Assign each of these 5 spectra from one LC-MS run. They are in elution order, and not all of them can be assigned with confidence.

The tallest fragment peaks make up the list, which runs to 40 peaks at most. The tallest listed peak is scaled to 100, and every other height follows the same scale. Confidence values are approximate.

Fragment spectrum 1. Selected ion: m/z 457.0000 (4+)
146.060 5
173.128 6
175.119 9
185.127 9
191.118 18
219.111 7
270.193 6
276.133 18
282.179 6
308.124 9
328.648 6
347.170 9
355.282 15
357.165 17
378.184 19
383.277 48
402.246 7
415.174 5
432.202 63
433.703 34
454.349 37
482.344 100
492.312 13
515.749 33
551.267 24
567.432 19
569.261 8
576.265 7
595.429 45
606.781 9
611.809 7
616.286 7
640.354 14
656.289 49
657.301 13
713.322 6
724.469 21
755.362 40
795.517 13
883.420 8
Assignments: y1 (175.119), AF-CO internal (191.118), AF internal (219.111), b2 (270.193), FQ internal (276.133), y5^2+ (328.648), AFQ internal (347.170), a3 (355.282), y6^2+ (378.184), b3 (383.277), y3-NH3 (415.174), y3 (432.202), y7-NH3^2+ (433.703), a4 (454.349), b4 (482.344), y8^2+ (515.749), y9^2+ (551.267), a5 (567.432), y4 (569.261), b5 (595.429), y10-H2O^2+ (606.781), y5 (656.289), b6 (724.469), y6 (755.362), b7 (795.517), y7 (883.420)
Sequence: RLLVLEAFQVSHPC[Carbamidomethyl]R
Confidence: probable, 90%
Runners-up: -

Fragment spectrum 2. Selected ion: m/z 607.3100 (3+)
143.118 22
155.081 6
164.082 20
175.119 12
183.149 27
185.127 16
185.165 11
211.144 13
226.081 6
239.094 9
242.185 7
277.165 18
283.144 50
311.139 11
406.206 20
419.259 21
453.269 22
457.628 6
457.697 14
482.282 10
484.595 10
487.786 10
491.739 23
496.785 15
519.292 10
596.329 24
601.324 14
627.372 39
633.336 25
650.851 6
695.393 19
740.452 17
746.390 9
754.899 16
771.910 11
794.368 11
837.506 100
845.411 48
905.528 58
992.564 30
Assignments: y1 (175.119), a2 (283.144), b2 (311.139), y8^2+ (453.269), y4 (482.282), y9^2+ (496.785), y5 (596.329), y6 (695.393), y14-H2O^2+ (746.390), y8 (905.528), y9 (992.564)
Sequence: FYGPTN[Deamidated]FSPIVNHVAR
Confidence: favoured, 65%
Runners-up: FYGPTNFSPIVNHVAR with an M+1 precursor (outside chance, 25%)
The extra dalton could be deamidation or an isotope peak.

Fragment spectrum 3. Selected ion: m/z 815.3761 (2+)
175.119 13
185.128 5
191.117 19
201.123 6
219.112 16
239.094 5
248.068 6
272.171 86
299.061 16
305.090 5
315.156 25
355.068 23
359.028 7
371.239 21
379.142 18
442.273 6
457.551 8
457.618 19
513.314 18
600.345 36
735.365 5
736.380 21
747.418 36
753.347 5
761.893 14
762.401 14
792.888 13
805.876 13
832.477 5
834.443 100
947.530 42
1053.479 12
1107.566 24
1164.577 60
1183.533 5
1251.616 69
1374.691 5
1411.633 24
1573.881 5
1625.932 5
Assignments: y1 (175.119), a2 (191.117), LS internal (201.123), b2 (219.112), C[Carbamidomethyl]S internal (248.068), y2 (272.171), C[Carbamidomethyl]SG internal (305.090), y3 (371.239), b3 (379.142), y4 (442.273), y5 (513.314), y6 (600.345), y7 (747.418), y8 (834.443), y9 (947.530), y10 (1107.566), y11 (1164.577), y12 (1251.616), y13 (1411.633)
Sequence: AFC[Carbamidomethyl]SGC[Carbamidomethyl]LSFSAAVPR
Confidence: secure, 99%
Runners-up: -

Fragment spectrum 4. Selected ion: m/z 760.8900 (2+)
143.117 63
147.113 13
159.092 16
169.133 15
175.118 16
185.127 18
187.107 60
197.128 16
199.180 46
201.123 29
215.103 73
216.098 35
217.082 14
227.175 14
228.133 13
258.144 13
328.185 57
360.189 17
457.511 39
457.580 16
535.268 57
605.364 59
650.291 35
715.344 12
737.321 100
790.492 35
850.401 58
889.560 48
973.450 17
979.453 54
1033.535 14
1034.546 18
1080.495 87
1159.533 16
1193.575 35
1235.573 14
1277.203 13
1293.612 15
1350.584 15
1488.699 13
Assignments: y1 (175.118), a2 (187.107), LL-CO internal (199.180), LS internal (201.123), b2 (215.103), LL internal (227.175), b3 (328.185), y4 (535.268), y5 (650.291), y6 (737.321), y7 (850.401), y8 (979.453), y9 (1080.495), y10 (1193.575)
Sequence: DVLLTELSN[Deamidated]C[Carbamidomethyl]TVR
Confidence: probable, 90%
Runners-up: -

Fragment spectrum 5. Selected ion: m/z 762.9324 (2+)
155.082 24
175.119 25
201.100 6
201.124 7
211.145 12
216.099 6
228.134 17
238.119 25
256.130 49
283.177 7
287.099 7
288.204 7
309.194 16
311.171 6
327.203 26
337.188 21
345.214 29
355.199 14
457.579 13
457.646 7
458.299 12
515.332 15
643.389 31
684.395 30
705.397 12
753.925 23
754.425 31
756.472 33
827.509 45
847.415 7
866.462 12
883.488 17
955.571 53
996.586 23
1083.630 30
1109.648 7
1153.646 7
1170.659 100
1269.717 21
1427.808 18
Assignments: b2 (155.082), y1 (175.119), TV internal (201.124), SQ internal (216.099), a3 (228.134), b3-H2O (238.119), b3 (256.130), y2 (288.204), a4 (327.203), b4-H2O (337.188), b4 (355.199), y4 (515.332), y5 (643.389), y13-H2O^2+ (705.397), precursor-H2O^2+ (753.925), precursor-H2O^2+ isotope (754.425), y6 (756.472), y7 (827.509), y8 (955.571), y9 (1083.630), y10 (1170.659), y13 (1427.808)
Sequence: PGTVSQQALQNLLR
Confidence: probable, 90%
Runners-up: -

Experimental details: The sample was obtained from Homo sapiens. The study develops improved snoRNA-based (47snoMEN) vectors for gene knock-down and protein replacement in human cells. SILAC proteomics compared the steady-state proteome of a stable U2OS GFP-SMN1 protein replacement line made with the 47snoMEN vector against the parental U2OS line, in three independent experiments with peptide fractionation. SILAC arginine labelling, urea lysis, 1:1 mixing, Lys-C and trypsin digestion, HILIC peptide fractionation, nano reversed-phase C18 50 cm column LC-MS/MS on a Q Exactive, Top10 data-dependent acquisition. Sample conditions: strain: U2OS; material: whole cell lysate; method: SILAC (light vs heavy arginine), Q Exactive Top10 DDA. Proteins were cut into peptides with trypsin. Fragmentation type: HCD.